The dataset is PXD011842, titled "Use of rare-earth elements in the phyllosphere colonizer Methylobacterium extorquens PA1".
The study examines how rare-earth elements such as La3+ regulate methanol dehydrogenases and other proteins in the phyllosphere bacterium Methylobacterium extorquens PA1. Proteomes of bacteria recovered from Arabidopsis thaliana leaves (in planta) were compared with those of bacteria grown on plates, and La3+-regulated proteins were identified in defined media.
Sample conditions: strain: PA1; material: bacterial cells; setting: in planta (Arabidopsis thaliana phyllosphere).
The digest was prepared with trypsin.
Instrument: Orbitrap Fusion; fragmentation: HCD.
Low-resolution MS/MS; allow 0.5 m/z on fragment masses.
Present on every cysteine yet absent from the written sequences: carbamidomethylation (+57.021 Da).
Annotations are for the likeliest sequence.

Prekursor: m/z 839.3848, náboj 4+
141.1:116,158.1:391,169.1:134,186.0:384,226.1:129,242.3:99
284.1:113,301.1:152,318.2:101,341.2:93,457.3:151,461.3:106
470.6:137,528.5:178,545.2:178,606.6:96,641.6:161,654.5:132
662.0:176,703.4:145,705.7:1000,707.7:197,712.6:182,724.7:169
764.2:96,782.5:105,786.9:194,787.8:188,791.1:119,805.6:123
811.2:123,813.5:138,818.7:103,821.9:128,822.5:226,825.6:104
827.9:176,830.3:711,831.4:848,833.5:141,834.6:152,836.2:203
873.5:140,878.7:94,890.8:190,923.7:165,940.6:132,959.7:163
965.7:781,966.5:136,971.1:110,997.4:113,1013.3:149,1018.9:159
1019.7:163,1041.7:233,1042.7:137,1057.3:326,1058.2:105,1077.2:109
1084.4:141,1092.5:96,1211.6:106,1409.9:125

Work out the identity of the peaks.
457.3 y4 | 528.5 y5 | 641.6 y6 | 712.6 y7 | 825.6 y8 | 940.6 y9 | 1041.7 y10 | 606.6 y12++ | 1409.9 y14 | 705.7 y14++ | 786.9 y15++ | 997.4 y19++ | 1077.2 y20++ | 890.8 y24+++ | 965.7 y26+++ | 1057.3 y28+++ | 186.0 b2 | 301.1 b3 | 461.3 b4 | 834.6 b14++ | 830.3 y23-H2O+++ | 831.4 b7-H2O | 158.1 a2 | 923.7 y18++ or y9-NH3 | 1042.7 y10 13C

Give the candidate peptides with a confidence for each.
NADCPQYTDHCFTGDYPTGLTDLAIAGPKR (confidence 0.99)

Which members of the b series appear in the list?
b2, b3, b4 and b14.

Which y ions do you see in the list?
y4, y5, y6, y7, y8, y9, y10, y12, y14, y15, y19, y20, y24, y26 and y28.

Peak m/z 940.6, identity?
The peak at m/z 940.6 is y9: the last 9 residues (DLAIAGPKR), charge 1+.

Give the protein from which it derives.
Amidophosphoribosyltransferase (purF, A0A1S1P706), residues 454 to 483.